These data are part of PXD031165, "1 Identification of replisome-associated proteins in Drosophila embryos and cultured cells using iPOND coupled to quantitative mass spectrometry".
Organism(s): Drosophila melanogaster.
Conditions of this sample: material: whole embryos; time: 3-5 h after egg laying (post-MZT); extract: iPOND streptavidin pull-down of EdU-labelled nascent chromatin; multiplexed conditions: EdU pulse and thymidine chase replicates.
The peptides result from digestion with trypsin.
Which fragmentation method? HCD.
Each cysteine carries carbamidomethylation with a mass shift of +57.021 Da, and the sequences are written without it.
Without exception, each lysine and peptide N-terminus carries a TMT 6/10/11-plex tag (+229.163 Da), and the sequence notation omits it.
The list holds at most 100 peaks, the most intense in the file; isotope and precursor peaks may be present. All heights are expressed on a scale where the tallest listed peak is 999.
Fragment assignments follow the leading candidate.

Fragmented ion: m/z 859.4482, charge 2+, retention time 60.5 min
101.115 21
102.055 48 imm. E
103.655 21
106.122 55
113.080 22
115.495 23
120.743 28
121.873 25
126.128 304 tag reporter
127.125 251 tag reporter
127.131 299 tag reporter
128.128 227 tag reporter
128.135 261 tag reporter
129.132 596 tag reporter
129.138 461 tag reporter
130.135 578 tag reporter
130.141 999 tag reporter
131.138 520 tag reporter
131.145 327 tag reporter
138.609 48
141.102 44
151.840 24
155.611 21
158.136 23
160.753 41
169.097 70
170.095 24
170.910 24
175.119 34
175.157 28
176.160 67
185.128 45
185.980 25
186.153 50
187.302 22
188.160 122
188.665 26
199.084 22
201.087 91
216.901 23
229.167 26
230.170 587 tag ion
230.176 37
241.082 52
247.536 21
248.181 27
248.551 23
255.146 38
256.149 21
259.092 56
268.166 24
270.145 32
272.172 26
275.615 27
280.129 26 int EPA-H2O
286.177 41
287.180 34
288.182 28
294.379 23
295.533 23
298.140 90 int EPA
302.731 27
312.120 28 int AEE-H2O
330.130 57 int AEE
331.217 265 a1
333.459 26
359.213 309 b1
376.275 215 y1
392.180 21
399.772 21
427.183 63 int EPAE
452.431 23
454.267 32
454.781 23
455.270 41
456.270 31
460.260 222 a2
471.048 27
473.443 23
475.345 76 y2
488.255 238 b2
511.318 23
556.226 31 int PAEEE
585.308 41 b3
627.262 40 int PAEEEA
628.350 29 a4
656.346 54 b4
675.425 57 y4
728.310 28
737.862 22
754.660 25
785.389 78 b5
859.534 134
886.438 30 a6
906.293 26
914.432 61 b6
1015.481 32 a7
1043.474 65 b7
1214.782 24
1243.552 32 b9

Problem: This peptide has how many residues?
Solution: Peptide length = 11 residues.

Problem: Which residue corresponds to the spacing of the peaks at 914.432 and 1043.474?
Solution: It works out to 129.042, which fits glutamate (E) (residue mass 129.043).

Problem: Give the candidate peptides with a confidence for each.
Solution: EEPAEEEAEVK, probability 0.99

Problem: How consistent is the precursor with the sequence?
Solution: theoretical_mz=859.4485; error=-0.3 ppm.

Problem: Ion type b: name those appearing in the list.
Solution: b1, b2, b3, b4, b5, b6, b7 and b9.